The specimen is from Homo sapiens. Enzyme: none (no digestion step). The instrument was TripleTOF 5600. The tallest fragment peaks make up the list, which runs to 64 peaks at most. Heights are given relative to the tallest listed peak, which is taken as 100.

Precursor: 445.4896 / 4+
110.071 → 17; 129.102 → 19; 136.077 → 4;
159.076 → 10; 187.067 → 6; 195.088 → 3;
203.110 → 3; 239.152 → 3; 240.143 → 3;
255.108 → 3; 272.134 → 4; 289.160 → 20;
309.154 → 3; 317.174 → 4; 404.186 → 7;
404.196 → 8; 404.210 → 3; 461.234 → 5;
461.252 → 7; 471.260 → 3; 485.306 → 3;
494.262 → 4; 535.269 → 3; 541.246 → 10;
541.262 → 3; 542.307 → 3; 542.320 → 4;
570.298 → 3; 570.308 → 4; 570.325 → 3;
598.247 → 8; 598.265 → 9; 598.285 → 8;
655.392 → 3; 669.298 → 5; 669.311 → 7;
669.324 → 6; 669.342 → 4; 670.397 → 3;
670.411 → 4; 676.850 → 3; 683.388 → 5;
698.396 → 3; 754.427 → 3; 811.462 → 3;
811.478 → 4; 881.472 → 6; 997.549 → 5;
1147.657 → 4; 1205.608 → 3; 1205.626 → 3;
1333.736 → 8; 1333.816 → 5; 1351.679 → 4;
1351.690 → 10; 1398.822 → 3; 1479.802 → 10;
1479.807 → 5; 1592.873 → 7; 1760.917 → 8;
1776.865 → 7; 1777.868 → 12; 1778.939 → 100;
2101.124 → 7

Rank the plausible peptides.
DALKADRAGVLAGHDNR (99%)

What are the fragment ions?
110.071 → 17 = imm(H); 129.102 → 19 = none; 136.077 → 4 = none;
159.076 → 10 = a2; 187.067 → 6 = none; 195.088 → 3 = none;
203.110 → 3 = none; 239.152 → 3 = none; 240.143 → 3 = none;
255.108 → 3 = none; 272.134 → 4 = y2-17; 289.160 → 20 = y2;
309.154 → 3 = none; 317.174 → 4 = none; 404.186 → 7 = y3;
404.196 → 8 = none; 404.210 → 3 = none; 461.234 → 5 = y9-17(2+);
461.252 → 7 = none; 471.260 → 3 = none; 485.306 → 3 = none;
494.262 → 4 = none; 535.269 → 3 = none; 541.246 → 10 = y4;
541.262 → 3 = none; 542.307 → 3 = none; 542.320 → 4 = none;
570.298 → 3 = none; 570.308 → 4 = none; 570.325 → 3 = none;
598.247 → 8 = none; 598.265 → 9 = y5; 598.285 → 8 = none;
655.392 → 3 = none; 669.298 → 5 = none; 669.311 → 7 = y6;
669.324 → 6 = none; 669.342 → 4 = none; 670.397 → 3 = none;
670.411 → 4 = none; 676.850 → 3 = none; 683.388 → 5 = none;
698.396 → 3 = none; 754.427 → 3 = none; 811.462 → 3 = none;
811.478 → 4 = none; 881.472 → 6 = y8; 997.549 → 5 = b10;
1147.657 → 4 = none; 1205.608 → 3 = none; 1205.626 → 3 = none;
1333.736 → 8 = none; 1333.816 → 5 = none; 1351.679 → 4 = y13;
1351.690 → 10 = none; 1398.822 → 3 = none; 1479.802 → 10 = y14;
1479.807 → 5 = none; 1592.873 → 7 = y15; 1760.917 → 8 = none;
1776.865 → 7 = none; 1777.868 → 12 = none; 1778.939 → 100 = precursor;
2101.124 → 7 = none

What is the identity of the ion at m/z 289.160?
The signal at m/z 289.160 is annotated y2: the last 2 residues (NR), charge 1+.